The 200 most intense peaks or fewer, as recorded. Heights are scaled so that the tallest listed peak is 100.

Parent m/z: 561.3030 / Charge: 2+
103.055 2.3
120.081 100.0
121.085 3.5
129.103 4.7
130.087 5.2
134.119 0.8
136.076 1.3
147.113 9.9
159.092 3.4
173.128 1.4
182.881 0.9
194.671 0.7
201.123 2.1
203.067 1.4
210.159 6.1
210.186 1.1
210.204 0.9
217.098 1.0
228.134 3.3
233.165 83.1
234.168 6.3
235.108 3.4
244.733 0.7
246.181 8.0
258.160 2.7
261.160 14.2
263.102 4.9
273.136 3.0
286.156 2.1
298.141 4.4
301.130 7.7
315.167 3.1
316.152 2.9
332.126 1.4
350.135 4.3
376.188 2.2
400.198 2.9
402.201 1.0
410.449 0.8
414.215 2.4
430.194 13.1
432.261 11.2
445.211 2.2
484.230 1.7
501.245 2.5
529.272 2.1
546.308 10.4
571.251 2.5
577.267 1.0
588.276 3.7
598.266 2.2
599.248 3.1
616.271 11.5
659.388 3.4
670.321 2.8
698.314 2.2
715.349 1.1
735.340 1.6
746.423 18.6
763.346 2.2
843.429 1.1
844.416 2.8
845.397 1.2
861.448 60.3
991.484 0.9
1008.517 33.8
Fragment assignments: {"147.113": "y1", "246.181": "y2", "432.261": "y3", "546.308": "y4", "659.388": "y5", "746.423": "y6", "861.448": "y7", "1008.517": "y8", "261.160": "b2", "376.188": "b3", "129.103": "y1-H2O", "130.087": "y1-NH3", "844.416": "y7-NH3", "991.484": "y8-NH3", "445.211": "b4-H2O", "233.165": "a2", "173.128": "int SL-CO", "201.123": "int SL", "203.067": "int DS", "228.134": "int LN", "235.108": "int FD-CO", "258.160": "int WV-CO", "263.102": "int FD", "273.136": "int NW-CO", "286.156": "int WV", "298.141": "int DSL-H2O", "301.130": "int NW", "315.167": "int SLN", "316.152": "int DSL", "332.126": "int FDS-H2O", "350.135": "int FDS", "400.198": "int NWV", "414.215": "int LNW", "430.194": "int DSLN", "501.245": "int SLNW", "120.081": "immonium F", "159.092": "immonium W", "121.085": "immonium F+i", "234.168": "a2+i"}
Peptide call: IFDSLNWVK
Probability correct: 0.99
Other candidates: none found
Mods: none; Formula: C54H80N12O14; Precursor mass error: -0.2 ppm; Bonds covered: 8 of 8; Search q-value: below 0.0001; From protein: Pyruvate carboxylase (pyc, Q9KWU4); Species: Bacillus subtilis; Observed mass: 1120.591 Da

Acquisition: The sample analysed here came from Bacillus subtilis subsp. subtilis str. 168. Experimental condition: strain: 168. The proteins had been digested by trypsin. Analysis was carried out on Q Exactive.